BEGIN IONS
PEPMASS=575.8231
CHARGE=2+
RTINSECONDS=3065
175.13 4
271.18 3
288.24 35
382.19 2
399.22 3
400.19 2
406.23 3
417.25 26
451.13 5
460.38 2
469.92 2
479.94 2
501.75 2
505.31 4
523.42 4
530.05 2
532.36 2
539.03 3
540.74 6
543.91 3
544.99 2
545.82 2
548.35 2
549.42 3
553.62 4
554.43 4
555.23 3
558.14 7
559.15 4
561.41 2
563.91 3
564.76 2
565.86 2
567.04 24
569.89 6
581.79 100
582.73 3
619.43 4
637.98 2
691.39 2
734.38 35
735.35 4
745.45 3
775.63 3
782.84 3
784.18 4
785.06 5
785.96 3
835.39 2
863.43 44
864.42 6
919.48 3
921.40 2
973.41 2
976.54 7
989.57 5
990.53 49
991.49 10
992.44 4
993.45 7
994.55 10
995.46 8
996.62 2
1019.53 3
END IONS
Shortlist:
1. (+304.21)-TVNDELR | near certain
Modified residues: a TMTpro tag on the N-terminus
Molecular formula: C42[13C]7H84N12[15N]2O17
Precursor mass error: +0.2 ppm
Intensity explained: 40%
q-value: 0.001
Species: Homo sapiens
Annotated peaks: {"y1": 175.13, "y2-NH3": 271.18, "y2": 288.24, "y3-H2O": 399.22, "b1": 406.23, "y3": 417.25, "b2": 505.31, "p-H2O++": 567.04, "b3": 619.43, "b4": 734.38, "b4 isotope": 735.35, "y6": 745.45, "b5": 863.43, "b5 isotope": 864.42, "b6": 976.54}

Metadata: Biological source: Homo sapiens. Sample details: strain: HEK293; material: streptavidin pulldown of cell lysate; extract: biotinylated proteins (BASU proximity labelling, streptavidin enrichment); mixed conditions: ZIKV sfRNA-BoxB or control RNA motif, Zika virus or mock infection. The peptides come from proteins digested with trypsin. Mass spectrometer: Q Exactive HF. Fragmentation method: CID. Low-resolution MS/MS; allow 0.5 m/z on fragment masses.